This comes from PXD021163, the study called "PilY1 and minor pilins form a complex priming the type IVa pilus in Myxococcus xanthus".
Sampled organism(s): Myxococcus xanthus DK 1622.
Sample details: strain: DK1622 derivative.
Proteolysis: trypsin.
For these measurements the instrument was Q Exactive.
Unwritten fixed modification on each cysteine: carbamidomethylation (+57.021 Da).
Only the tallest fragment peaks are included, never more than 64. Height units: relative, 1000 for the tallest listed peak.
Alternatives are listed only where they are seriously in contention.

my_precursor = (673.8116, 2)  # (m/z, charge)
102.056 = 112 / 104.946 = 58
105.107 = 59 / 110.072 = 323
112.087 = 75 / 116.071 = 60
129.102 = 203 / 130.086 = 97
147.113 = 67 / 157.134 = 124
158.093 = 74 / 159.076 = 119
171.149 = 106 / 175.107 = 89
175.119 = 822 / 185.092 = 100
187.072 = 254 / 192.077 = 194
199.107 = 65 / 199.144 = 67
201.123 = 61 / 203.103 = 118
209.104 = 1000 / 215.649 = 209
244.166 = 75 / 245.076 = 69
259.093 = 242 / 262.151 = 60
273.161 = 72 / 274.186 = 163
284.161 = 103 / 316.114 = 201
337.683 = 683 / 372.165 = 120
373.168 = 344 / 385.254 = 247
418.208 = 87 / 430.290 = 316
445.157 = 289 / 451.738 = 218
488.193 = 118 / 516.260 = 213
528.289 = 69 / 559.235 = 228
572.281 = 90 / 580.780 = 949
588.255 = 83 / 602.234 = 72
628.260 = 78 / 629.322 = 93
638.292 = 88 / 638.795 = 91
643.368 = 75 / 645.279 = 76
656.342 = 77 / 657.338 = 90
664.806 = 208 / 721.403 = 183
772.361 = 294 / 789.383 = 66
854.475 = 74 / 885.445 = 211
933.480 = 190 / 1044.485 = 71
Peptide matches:
  AN(deam)EEIDEDRVR (99%)
Mods: deamidation on N2; Formula: C53H87N17O24; Theoretical neutral mass: 1345.6110 Da; Precursor error: -1.7 ppm; Matched intensity: 52%; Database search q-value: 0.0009; Organism: Myxococcus xanthus; Precursor neutral mass: 1345.609 Da; Residues the ladder does not order: E7-D8
Annotation:
102.056  Imm-E
112.087  Imm-R-NH3
158.093  y1-NH3
159.076  a2
175.119  y1
187.072  b2
245.076  internal N(deam)E
259.093  internal EE
274.186  y2
316.114  b3
337.683  y5++
430.290  y3
445.157  b4
451.738  y7++
516.260  y8++
528.289  y4-NH3
580.780  y9++
638.292  y10++
638.795  y10++ isotope
656.342  y5-H2O
657.338  y5-NH3
664.806  precursor-H2O++
772.361  y6-NH3
789.383  y6
885.445  y7-NH3